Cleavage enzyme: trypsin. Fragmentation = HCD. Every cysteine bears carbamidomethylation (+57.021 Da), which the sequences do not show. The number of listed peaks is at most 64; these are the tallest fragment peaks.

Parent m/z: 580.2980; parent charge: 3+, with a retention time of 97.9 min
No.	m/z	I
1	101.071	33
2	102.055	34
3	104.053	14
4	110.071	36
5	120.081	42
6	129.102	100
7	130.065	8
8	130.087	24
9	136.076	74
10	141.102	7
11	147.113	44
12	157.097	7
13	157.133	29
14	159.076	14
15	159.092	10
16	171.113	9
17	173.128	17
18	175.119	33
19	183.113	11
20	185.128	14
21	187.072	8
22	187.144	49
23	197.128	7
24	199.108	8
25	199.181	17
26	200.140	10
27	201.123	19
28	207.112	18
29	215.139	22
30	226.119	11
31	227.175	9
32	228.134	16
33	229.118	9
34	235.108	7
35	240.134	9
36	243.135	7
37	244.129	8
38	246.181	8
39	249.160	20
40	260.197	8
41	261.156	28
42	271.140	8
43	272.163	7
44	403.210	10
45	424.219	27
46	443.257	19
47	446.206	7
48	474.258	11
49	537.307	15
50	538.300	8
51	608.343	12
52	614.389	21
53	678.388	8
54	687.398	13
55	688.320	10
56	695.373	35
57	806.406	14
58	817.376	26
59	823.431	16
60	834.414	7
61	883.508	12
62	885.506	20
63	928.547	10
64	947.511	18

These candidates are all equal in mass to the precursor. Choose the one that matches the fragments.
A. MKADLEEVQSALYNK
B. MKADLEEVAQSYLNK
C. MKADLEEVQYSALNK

A, that is, MKADLEEVQSALYNK. Matched b and y ions by option: 9 for A, 7 for B and 7 for C.

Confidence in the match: secure
Explained peaks: 147.113 [y1] | 261.156 [y2] | 424.219 [y3] | 537.307 [y4] | 608.343 [y5] | 695.373 [y6] | 823.431 [y7] | 446.206 [b4] | 817.376 [b7] | 129.102 [y1-H2O] | 130.087 [y1-NH3] | 244.129 [y2-NH3] | 806.406 [y7-NH3] | 403.210 [y7-H2O++] | 271.140 [b5-H2O++] | 101.071 [Imm-Q] | 102.055 [Imm-E] | 104.053 [Imm-M] | 136.076 [Imm-Y]